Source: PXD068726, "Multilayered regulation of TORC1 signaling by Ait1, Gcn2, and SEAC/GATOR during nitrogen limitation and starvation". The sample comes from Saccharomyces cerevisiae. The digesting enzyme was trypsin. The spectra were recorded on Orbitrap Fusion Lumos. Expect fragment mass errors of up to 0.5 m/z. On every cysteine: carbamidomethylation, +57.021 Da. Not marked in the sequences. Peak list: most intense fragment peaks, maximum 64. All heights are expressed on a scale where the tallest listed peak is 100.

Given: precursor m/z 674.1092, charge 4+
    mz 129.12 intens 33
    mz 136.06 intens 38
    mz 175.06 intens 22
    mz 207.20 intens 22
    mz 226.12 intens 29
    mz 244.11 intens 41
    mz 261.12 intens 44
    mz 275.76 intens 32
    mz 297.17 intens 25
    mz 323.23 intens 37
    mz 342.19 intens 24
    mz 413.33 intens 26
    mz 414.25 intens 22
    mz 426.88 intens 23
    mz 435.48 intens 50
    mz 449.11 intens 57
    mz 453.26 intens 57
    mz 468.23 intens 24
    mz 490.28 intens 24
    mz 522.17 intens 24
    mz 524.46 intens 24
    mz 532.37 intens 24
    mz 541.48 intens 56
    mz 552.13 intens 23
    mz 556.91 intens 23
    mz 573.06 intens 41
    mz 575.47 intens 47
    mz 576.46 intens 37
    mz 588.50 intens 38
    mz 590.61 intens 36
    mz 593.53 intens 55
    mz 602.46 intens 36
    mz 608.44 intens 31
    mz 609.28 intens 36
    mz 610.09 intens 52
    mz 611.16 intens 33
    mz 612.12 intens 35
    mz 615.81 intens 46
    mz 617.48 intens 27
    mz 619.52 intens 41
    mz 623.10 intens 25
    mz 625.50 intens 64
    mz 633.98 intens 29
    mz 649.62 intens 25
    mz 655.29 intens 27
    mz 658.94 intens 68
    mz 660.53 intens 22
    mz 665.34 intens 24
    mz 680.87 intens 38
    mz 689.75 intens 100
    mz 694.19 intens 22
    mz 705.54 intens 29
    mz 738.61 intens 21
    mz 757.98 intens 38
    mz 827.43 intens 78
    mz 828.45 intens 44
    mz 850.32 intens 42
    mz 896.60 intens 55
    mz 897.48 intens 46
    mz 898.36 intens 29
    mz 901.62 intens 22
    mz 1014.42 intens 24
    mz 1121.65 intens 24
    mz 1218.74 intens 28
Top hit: RAPKPPSYPSPAQPPKS[Phospho]PLLNNTR
Reliability: confident
Runners-up: none close
Monoisotopic mass: 2692.3850 Da
Mass error: +8.4 ppm
Intensity explained: 34%
Labelled peaks:
mz,ion
129.12,a1
136.06,imm Y
175.06,y1
275.76,b5++
297.17,a3
453.26,b4
541.48,b10++
617.48,y5
623.10,b17+++ or b18-H3PO4+++
625.50,b12++
658.94,y11++
660.53,b19-H3PO4+++
689.75,b13++
827.43,y7
828.45,y7 isotope
850.32,y15++ or b16++
1121.65,y10-H3PO4
1218.74,y11-H3PO4